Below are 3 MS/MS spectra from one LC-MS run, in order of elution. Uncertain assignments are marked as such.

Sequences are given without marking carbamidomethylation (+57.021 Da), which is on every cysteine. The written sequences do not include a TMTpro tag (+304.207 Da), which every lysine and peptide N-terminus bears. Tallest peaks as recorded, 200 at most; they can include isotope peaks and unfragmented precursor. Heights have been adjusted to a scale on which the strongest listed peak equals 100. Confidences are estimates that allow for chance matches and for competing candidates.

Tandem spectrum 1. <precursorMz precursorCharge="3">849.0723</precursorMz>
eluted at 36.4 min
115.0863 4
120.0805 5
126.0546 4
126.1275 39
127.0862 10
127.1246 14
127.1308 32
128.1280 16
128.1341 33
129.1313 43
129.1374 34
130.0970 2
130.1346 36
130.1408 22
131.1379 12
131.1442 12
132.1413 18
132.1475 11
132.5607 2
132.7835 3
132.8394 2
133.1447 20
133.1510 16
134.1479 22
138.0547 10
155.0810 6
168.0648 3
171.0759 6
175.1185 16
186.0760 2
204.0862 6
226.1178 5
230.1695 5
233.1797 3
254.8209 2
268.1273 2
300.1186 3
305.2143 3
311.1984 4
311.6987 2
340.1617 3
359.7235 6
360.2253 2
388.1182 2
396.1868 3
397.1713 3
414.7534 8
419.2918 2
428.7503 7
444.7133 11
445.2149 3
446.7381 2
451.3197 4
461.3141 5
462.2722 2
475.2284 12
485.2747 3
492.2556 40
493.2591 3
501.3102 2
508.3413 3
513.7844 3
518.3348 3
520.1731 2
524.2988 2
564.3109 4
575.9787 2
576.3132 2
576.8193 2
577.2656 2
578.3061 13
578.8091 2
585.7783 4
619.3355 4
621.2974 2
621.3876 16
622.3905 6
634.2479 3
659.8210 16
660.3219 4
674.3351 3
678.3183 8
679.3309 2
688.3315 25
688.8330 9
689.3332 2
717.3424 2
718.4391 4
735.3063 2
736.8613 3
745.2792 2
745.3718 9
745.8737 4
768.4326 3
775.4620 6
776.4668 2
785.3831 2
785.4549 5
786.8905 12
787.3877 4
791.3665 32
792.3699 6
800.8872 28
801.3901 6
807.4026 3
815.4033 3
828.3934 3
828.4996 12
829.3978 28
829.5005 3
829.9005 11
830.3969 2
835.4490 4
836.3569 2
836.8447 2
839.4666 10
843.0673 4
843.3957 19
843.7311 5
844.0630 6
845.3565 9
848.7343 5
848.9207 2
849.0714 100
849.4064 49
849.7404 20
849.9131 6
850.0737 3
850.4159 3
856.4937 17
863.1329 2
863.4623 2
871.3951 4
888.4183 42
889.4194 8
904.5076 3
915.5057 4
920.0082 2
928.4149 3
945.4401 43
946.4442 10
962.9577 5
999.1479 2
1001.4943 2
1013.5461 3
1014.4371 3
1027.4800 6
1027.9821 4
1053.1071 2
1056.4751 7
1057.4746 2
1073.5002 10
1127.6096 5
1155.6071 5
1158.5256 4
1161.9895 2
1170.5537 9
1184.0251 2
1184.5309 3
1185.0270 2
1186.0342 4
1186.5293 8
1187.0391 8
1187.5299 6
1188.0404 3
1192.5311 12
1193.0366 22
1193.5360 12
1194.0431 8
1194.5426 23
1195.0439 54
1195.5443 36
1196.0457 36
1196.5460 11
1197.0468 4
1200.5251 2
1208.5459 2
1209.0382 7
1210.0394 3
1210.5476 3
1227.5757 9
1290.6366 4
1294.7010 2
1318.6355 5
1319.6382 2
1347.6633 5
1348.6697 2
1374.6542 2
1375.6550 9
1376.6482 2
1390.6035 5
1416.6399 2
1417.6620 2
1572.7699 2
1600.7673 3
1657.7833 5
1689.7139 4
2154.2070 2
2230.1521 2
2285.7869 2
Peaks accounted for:
849.07 → precursor+++
849.41 → precursor+++ iso1
129.13 → reporter ion
945.44 → y9
888.42 → y8
492.26 → y4
126.13 → reporter ion
130.13 → reporter ion
129.14 → reporter ion
128.13 → reporter ion
791.37 → y7
127.13 → reporter ion
829.40 → b14++
800.89 → b13++
134.15 → reporter ion
130.14 → reporter ion
849.74 → precursor+++ iso2
133.14 → reporter ion
843.40 → precursor-NH3+++
132.14 → reporter ion
856.49 → b6
128.13 → reporter ion
133.15 → reporter ion
175.12 → y1
127.12 → reporter ion
578.31 → b9++
131.14 → reporter ion
828.50 → a6
131.14 → reporter ion
475.23 → y4-NH3
132.15 → reporter ion
829.90 → b14++ iso1
444.71 → y8++
1073.50 → y10
127.09 → GP-CO internal
839.47 → b6-NH3
946.44 → y9 iso1
845.36 → y16++
889.42 → y8 iso1
678.32 → y6
428.75 → b6++
1056.48 → y10-NH3
1027.48 → b18++
155.08 → GP internal
801.39 → b13++ iso1
844.06 → precursor-NH3+++ iso2
792.37 → y7 iso1
171.08 → P[Oxidation]G internal
962.96 → b17++
1155.61 → b9
843.73 → precursor-NH3+++ iso1
1127.61 → a9
1390.60 → y13
1657.78 → b14
120.08 → imm. F
461.31 → b1
785.45 → b5
843.07 → precursor-H2O+++
871.40 → y8-NH3
1689.71 → y16
1027.98 → b18++ iso1
513.78 → b8++
445.21 → y8++ iso1
850.07 → precursor+++ iso3
1014.44 → y20++
397.17 → PP[Oxidation]GE internal
928.41 → y9-NH3
305.21 → whole tag
396.19 → y7++
768.43 → b5-NH3
493.26 → y4 iso1
1600.77 → b13
485.27 → b7++
736.86 → b12++
300.12 → P[Oxidation]GE internal
518.33 → b2
829.50 → a6 iso1
830.40 → b14++ iso2
836.84 → y16-NH3++
621.30 → y5
501.31 → b2-NH3
1057.47 → y10-NH3 iso1
1572.77 → a13
268.13 → GPP[Oxidation] internal
578.81 → b9++ iso1
836.36 → y16-H2O++
Match: RGPP[Oxidation]GAP[Oxidation]GEM[Oxidation]GP[Oxidation]QGPP[Oxidation]GEP[Oxidation]GFR (70%)
Precursor neutral mass: 2544.195 Da

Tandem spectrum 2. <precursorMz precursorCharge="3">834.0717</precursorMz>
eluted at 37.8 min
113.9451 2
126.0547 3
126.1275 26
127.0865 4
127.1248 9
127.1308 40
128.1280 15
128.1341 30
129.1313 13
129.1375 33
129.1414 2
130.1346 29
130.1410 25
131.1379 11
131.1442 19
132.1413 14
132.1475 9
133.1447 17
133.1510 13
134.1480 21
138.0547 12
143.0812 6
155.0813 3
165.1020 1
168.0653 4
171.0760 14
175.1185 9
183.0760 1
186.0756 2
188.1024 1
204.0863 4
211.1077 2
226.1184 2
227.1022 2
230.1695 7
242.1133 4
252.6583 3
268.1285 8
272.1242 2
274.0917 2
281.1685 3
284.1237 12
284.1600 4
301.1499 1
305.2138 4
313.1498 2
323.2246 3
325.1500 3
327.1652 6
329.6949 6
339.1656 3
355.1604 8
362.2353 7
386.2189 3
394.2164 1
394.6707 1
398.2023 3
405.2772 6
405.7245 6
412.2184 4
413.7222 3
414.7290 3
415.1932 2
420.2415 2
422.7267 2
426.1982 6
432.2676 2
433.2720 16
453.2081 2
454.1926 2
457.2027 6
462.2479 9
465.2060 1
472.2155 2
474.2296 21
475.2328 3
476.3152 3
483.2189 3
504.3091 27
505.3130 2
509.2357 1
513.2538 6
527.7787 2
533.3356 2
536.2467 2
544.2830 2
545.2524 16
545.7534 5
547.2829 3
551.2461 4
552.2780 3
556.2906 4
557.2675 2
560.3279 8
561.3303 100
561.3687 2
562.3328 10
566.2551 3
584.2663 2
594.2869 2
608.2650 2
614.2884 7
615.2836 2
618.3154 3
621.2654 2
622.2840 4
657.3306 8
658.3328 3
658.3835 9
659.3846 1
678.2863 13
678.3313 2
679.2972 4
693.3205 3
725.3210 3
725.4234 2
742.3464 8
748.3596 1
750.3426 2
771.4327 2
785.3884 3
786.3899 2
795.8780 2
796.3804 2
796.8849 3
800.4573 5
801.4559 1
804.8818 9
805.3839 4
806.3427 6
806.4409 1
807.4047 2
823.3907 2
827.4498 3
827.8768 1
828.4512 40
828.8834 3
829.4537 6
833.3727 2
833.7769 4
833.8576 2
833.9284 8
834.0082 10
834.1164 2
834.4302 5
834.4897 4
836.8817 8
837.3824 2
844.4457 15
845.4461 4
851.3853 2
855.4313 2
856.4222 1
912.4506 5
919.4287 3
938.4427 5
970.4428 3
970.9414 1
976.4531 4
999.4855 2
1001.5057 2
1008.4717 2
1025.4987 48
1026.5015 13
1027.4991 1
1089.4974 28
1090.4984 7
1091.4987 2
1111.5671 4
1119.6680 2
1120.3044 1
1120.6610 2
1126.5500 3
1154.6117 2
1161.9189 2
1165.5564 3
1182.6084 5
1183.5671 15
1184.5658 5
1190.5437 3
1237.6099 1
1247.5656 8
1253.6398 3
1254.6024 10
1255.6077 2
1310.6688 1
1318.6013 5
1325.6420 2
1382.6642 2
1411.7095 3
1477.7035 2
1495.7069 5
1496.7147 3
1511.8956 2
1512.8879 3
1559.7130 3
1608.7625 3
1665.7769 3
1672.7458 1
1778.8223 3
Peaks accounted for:
561.33 → b4
1025.50 → y10-CH4SO
828.45 → b7
127.13 → reporter ion
129.14 → reporter ion
128.13 → reporter ion
130.13 → reporter ion
1089.50 → y10
504.31 → b3
126.13 → reporter ion
130.14 → reporter ion
474.23 → y4
134.15 → reporter ion
131.14 → reporter ion
133.14 → reporter ion
545.25 → y10++
433.27 → b2
128.13 → reporter ion
1183.57 → y12-CH4SO
171.08 → P[Oxidation]G internal
132.14 → reporter ion
678.29 → y6
1026.50 → y10-CH4SO iso1
133.15 → reporter ion
129.13 → reporter ion
284.12 → P[Oxidation]GP[Oxidation] internal
131.14 → reporter ion
1254.60 → y13-CH4SO
562.33 → b4 iso1
132.15 → reporter ion
127.12 → reporter ion
175.12 → y1
804.88 → y17-CH4SO++
658.38 → b5
268.13 → GPP[Oxidation] internal
355.16 → P[Oxidation]P[Oxidation]GA internal
836.88 → y17++
1247.57 → y12
742.35 → y7-CH4SO
1090.50 → y10 iso1
362.24 → b1
614.29 → y6-CH4SO
513.25 → y10-CH4SO++
806.34 → y7
829.45 → b7 iso1
426.20 → P[Oxidation]P[Oxidation]GAA internal
143.08 → AA internal
405.28 → a2
457.20 → y4-NH3
545.75 → y10++ iso1
1495.71 → y16-CH4SO
938.44 → y20-CH4SO++
800.46 → a7
912.45 → y9-CH4SO
1184.57 → y12-CH4SO iso1
1182.61 → b11
1318.60 → y13
805.38 → y17-CH4SO++ iso1
242.11 → P[Oxidation]GA internal
412.22 → P[Oxidation]GLQ internal
551.25 → PP[Oxidation]GP[Oxidation]P[Oxidation]G internal
305.21 → whole tag
127.09 → GP-CO internal
1111.57 → b10
976.45 → y9
284.16 → P[Oxidation]GL internal
476.32 → a3
1126.55 → y11-CH4SO
1559.71 → y16
1778.82 → y19-CH4SO
1496.71 → y16-CH4SO iso1
1411.71 → b14
1253.64 → b12
970.44 → y20++
1608.76 → y17-CH4SO
483.22 → P[Oxidation]P[Oxidation]GAAG internal
155.08 → GP internal
475.23 → y4 iso1
919.43 → y8
1190.54 → y11
339.17 → AGPP[Oxidation] internal
325.15 → GPP[Oxidation]G internal
1665.78 → y18-CH4SO
227.10 → P[Oxidation]P[Oxidation] internal
1255.61 → y13-CH4SO iso1
615.28 → y12-H2O++
313.15 → P[Oxidation]GAA internal
771.43 → b6
211.11 → PP[Oxidation] internal
837.38 → y17++ iso1
454.19 → P[Oxidation]GP[Oxidation]P[Oxidation]G internal
533.34 → a4
505.31 → b3 iso1
536.25 → y10-H2O++
1154.61 → a11
272.12 → GTP[Oxidation] internal
226.12 → AGP internal
557.27 → y5-CH4SO
129.14 → reporter ion
1091.50 → y10 iso2
1382.66 → y15-CH4SO
855.43 → y8-CH4SO
621.27 → y5
1325.64 → y14-CH4SO
1672.75 → y17
394.67 → y7-H2O++
827.88 → y17-H2O++
1310.67 → b13
659.38 → b5 iso1
1027.50 → y10-CH4SO iso2
970.94 → y20++ iso1
301.15 → AAGT internal
801.46 → a7 iso1
Match: GAAGPP[Oxidation]GP[Oxidation]P[Oxidation]GAAGTP[Oxidation]GLQGM[Oxidation]P[Oxidation]GER (75%)
Precursor neutral mass: 2499.193 Da

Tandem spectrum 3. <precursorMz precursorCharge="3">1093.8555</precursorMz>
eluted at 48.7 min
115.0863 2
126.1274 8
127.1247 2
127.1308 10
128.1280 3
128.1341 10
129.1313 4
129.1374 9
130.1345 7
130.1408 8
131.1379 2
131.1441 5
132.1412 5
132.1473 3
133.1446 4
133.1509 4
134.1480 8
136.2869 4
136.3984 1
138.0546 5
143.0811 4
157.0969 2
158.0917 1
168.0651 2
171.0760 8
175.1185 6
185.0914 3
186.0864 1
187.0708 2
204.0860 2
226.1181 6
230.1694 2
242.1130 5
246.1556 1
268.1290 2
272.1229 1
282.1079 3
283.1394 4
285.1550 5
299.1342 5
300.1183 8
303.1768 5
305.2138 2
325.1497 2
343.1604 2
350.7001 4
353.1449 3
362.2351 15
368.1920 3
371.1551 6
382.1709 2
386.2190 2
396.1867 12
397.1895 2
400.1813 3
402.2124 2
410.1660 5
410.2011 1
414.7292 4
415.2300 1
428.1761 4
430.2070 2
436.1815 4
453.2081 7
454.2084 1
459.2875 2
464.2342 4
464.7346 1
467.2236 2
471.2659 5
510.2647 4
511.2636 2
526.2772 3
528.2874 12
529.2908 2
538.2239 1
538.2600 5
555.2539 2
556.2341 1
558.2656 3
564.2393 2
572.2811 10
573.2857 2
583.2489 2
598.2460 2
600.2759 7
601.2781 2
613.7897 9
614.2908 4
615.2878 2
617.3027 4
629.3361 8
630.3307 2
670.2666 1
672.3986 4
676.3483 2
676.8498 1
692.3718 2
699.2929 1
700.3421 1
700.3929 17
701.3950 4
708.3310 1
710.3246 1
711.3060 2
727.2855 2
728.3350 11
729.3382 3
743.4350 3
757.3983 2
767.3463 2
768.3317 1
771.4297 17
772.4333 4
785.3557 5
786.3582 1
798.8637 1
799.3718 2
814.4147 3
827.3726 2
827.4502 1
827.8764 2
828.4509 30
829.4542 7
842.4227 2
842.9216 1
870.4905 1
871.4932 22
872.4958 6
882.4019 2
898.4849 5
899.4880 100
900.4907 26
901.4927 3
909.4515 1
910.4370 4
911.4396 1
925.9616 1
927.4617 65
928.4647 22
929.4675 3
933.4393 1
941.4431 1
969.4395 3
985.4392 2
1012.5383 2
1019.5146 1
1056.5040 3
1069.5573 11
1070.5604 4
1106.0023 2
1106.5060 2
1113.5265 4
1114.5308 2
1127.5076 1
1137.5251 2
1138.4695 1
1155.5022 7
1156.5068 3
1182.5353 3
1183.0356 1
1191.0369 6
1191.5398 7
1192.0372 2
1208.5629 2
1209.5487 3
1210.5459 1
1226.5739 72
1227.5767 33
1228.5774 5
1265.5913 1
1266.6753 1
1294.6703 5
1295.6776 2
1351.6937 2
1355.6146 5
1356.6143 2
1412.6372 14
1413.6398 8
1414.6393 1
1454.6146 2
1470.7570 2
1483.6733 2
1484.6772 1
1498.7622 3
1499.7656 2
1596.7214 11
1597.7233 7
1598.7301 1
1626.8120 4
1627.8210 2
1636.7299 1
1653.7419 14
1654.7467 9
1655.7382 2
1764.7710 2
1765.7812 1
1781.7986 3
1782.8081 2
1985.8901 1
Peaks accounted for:
899.49 → b8
1226.57 → y13
927.46 → y10
1227.58 → y13 iso1
828.45 → b7
900.49 → b8 iso1
871.49 → a8
928.46 → y10 iso1
700.39 → b5
771.43 → b6
362.24 → b1
1653.74 → y18
1412.64 → y15
396.19 → P[Oxidation]GPQ internal
528.29 → y6
1596.72 → y17
1069.56 → b10
127.13 → reporter ion
128.13 → reporter ion
1654.75 → y18 iso1
129.14 → reporter ion
613.79 → y13++
300.12 → GEP[Oxidation] internal
1413.64 → y15 iso1
629.34 → y7
134.15 → reporter ion
130.14 → reporter ion
171.08 → P[Oxidation]G internal
126.13 → reporter ion
130.13 → reporter ion
600.28 → P[Oxidation]GPQGF internal
1597.72 → y17 iso1
1191.54 → y25++ iso1
453.21 → P[Oxidation]GPQG internal
829.45 → b7 iso1
371.16 → P[Oxidation]AGE internal
175.12 → y1
1191.04 → y25++
226.12 → PQ internal
872.50 → a8 iso1
1294.67 → b12
471.27 → y5
132.14 → reporter ion
131.14 → reporter ion
1355.61 → y14
1228.58 → y13 iso2
303.18 → y3
242.11 → P[Oxidation]GA internal
299.13 → QGP[Oxidation] internal
133.14 → reporter ion
428.18 → EP[Oxidation]GQ internal
1113.53 → y12
129.13 → reporter ion
1626.81 → b15
672.40 → a5
143.08 → AA internal
772.43 → b6 iso1
283.14 → GPQ internal
464.23 → y10++
614.29 → y13++ iso1
701.40 → b5 iso1
133.15 → reporter ion
910.44 → y10-NH3
1070.56 → b10 iso1
901.49 → b8 iso2
1209.55 → y13-NH3
743.44 → a6
1498.76 → b14
814.41 → y9
132.15 → reporter ion
1056.50 → y11
128.13 → reporter ion
1781.80 → y19
1182.54 → y25-NH3++
400.18 → P[Oxidation]GQT internal
282.11 → GEP[Oxidation]-H2O internal
185.09 → AP[Oxidation] internal
558.27 → PQGFQ internal
929.47 → y10 iso2
1208.56 → y13-H2O
1192.04 → y25++ iso2
799.37 → y17++ iso1
1782.81 → y19 iso1
187.07 → GE internal
1356.61 → y14 iso1
157.10 → AP[Oxidation]-CO internal
1351.69 → b13
115.09 → AA-CO internal
1764.77 → y19-NH3
1627.82 → b15 iso1
131.14 → reporter ion
757.40 → y8
1483.67 → y16
1295.68 → b12 iso1
827.88 → y18++ iso1
305.21 → whole tag
459.29 → b2
827.37 → y18++
1499.77 → b14 iso1
127.12 → reporter ion
1114.53 → y12 iso1
601.28 → P[Oxidation]GPQGF internal iso1
1655.74 → y18 iso2
430.21 → PQGF internal
467.22 → PP[Oxidation]GAAG internal
1012.54 → b9
397.19 → P[Oxidation]GPQ internal iso1
529.29 → y6 iso1
1106.00 → y23++
1106.51 → y23++ iso1
615.29 → PQGFQG internal
1470.76 → a14
598.25 → P[Oxidation]GEP[Oxidation]GQ internal
882.40 → y19-H2O++
268.13 → PP[Oxidation]G internal
246.16 → y2
410.20 → PP[Oxidation]GAA internal
798.86 → y17++
909.45 → y10-H2O
464.73 → y10++ iso1
1765.78 → y19-NH3 iso1
1414.64 → y15 iso2
1183.04 → y25-NH3++ iso1
186.09 → QG internal
1484.68 → y16 iso1
1210.55 → y13-NH3 iso1
911.44 → y10-NH3 iso1
1598.73 → y17 iso2
1636.73 → y18-NH3
158.09 → y1-NH3
1985.89 → y21
1266.68 → a12
454.21 → P[Oxidation]GPQG internal iso1
Match: GPP[Oxidation]GAAGAP[Oxidation]GPQGFQGP[Oxidation]AGEP[Oxidation]GEP[Oxidation]GQTGPAGAR (70%)
Precursor neutral mass: 3278.545 Da

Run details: This sample is of Homo sapiens origin. The protease used was trypsin. Data were collected with HCD fragmentation on Orbitrap Exploris 480.